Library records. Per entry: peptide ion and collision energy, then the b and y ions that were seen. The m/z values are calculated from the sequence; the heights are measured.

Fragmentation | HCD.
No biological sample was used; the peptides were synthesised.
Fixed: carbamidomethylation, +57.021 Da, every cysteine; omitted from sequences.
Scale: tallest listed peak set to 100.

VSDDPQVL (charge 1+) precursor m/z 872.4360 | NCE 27
{132.102, 1} <y1>, {187.108, 4} <b2>, {302.135, 2} <b3>,
{359.229, 3} <y3>, {417.162, 28} <b4>, {456.282, 98} <y4>,
{514.214, 14} <b5>, {571.309, 4} <y5>, {642.273, 100} <b6>,
{741.341, 88} <b7>

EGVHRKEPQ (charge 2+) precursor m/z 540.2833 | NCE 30
{147.076, 15} <y1>, {187.071, 6} <b2>, {244.129, 100} <y2>,
{397.717, 20} <y6^2+>, {418.722, 7} <b7^2+>, {447.251, 4} <y7^2+>,
{467.249, 12} <b8^2+>, {475.762, 31} <y8^2+>, {579.300, 3} <b5>,
{657.368, 10} <y5>, {707.395, 14} <b6>, {794.427, 12} <y6>,
{836.437, 44} <b7>

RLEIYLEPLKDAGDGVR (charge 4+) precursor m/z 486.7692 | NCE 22
{331.209, 4} <y3>, {338.195, 4} <b5^2+>, {343.189, 18} <y10^3+>,
{394.737, 5} <b6^2+>, {399.235, 4} <b3>, {409.212, 4} <y8^2+>,
{423.898, 1} <y12^3+>, {446.236, 1} <y4>, {459.258, 3} <b7^2+>,
{465.754, 3} <y9^2+>, {478.253, 2} <y13^3+>, {503.257, 3} <y5>,
{512.319, 23} <b4>, {514.280, 100} <y10^2+>, {574.294, 2} <y6>,
{578.801, 20} <y11^2+>, {635.344, 19} <y12^2+>, {675.382, 36} <b5>,
{685.888, 1} <b11^2+>, {689.321, 3} <y7>, {716.875, 4} <y13^2+>,
{788.466, 17} <b6>, {817.416, 3} <y8>, {917.509, 5} <b7>

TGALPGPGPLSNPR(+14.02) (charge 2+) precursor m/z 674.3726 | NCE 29
{159.076, 3} <b2>, {230.114, 34} <b3>, {286.187, 1} <y2>,
{343.198, 7} <b4>, {426.240, 19} <y8^2+>, {440.250, 1} <b5>,
{454.751, 7} <y9^2+>, {487.262, 1} <y4>, {497.272, 1} <b6>,
{503.277, 100} <y10^2+>, {559.819, 10} <y11^2+>, {697.399, 5} <y6>,
{754.421, 3} <y7>, {851.473, 9} <y8>, {908.495, 7} <y9>,
{1005.548, 54} <y10>

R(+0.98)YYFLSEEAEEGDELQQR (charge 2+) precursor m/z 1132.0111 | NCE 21
{175.119, 31} <y1>, {303.178, 44} <y2>, {321.156, 25} <b2>,
{431.236, 71} <y3>, {484.219, 27} <b3>, {544.320, 35} <y4>,
{631.287, 15} <b4>, {673.363, 30} <y5>, {744.372, 26} <b5>,
{788.390, 27} <y6>, {845.411, 100} <y7>, {890.405, 8} <y15^2+>,
{960.446, 9} <b7>, {971.937, 30} <y16^2+>, {974.454, 81} <y8>,
{1053.469, 8} <y17^2+>, {1089.489, 34} <b8>, {1103.496, 69} <y9>,
{1160.526, 24} <b9>, {1174.533, 76} <y10>, {1289.568, 28} <b10>,
{1303.576, 50} <y11>, {1418.611, 27} <b11>, {1432.619, 27} <y12>,
{1519.651, 74} <y13>, {1632.735, 26} <y14>

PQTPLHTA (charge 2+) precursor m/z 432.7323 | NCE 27
{191.103, 30} <y2>, {226.119, 100} <b2>, {269.653, 4} <y5^2+>,
{327.166, 39} <b3>, {328.162, 36} <y3>, {337.685, 63} <b6^2+>,
{388.208, 41} <b7^2+>, {441.246, 6} <y4>, {537.303, 39} <b5>,
{538.298, 63} <y5>, {639.346, 90} <y6>, {674.362, 13} <b6>,
{767.405, 21} <y7>

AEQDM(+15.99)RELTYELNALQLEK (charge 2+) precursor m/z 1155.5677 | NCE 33
{147.113, 23} <y1>, {201.087, 5} <b2>, {276.155, 36} <y2>,
{389.239, 70} <y3>, {517.298, 59} <y4>, {630.382, 39} <y5>,
{691.798, 40} <b11^2+>, {701.419, 22} <y6>, {748.340, 24} <b12^2+>,
{805.362, 29} <b13^2+>, {815.462, 23} <y7>, {840.880, 100} <b14^2+>,
{876.352, 6} <b7>, {897.422, 10} <b15^2+>, {928.546, 21} <y8>,
{933.985, 41} <y15^2+>, {961.452, 13} <b16^2+>, {989.436, 27} <b8>,
{1017.994, 4} <b17^2+>, {1055.528, 12} <y17^2+>, {1057.589, 12} <y9>,
{1090.483, 29} <b9>, {1220.652, 12} <y10>, {1253.547, 24} <b10>,
{1321.700, 14} <y11>, {1382.589, 34} <b11>, {1434.784, 3} <y12>,
{1495.673, 15} <b12>, {1680.753, 5} <b14>

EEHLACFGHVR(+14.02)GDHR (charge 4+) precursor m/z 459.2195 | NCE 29
{175.119, 29} <y1>, {259.092, 3} <b2>, {297.495, 13} <y7^3+>,
{312.178, 100} <y2>, {316.502, 5} <y8^3+>, {365.525, 9} <y9^3+>,
{377.209, 13} <y6^2+>, {396.151, 12} <b3>, {418.868, 10} <y10^3+>,
{442.548, 12} <y11^3+>, {445.739, 25} <y7^2+>, {469.891, 4} <b12^3+>,
{474.250, 61} <y8^2+>, {480.242, 12} <y12^3+>, {508.233, 4} <b13^3+>,
{509.235, 4} <b4>, {525.929, 19} <y13^3+>, {547.784, 36} <y9^2+>,
{627.799, 26} <y10^2+>, {663.318, 15} <y11^2+>, {719.860, 4} <y12^2+>,
{740.303, 9} <b6>

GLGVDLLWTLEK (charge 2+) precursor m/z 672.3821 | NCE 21
{147.113, 11} <y1>, {171.113, 21} <b2>, {228.134, 17} <b3>,
{276.155, 8} <y2>, {327.203, 28} <b4>, {389.239, 6} <y3>,
{442.230, 9} <b5>, {490.287, 25} <y4>, {555.314, 13} <b6>,
{587.329, 15} <y10^2+>, {643.871, 6} <y11^2+>, {668.398, 17} <b7>,
{676.366, 38} <y5>, {789.451, 30} <y6>, {854.477, 11} <b8>,
{902.535, 21} <y7>, {955.525, 6} <b9>, {1017.562, 100} <y8>,
{1116.630, 13} <y9>, {1173.651, 42} <y10>, {1197.651, 6} <b11>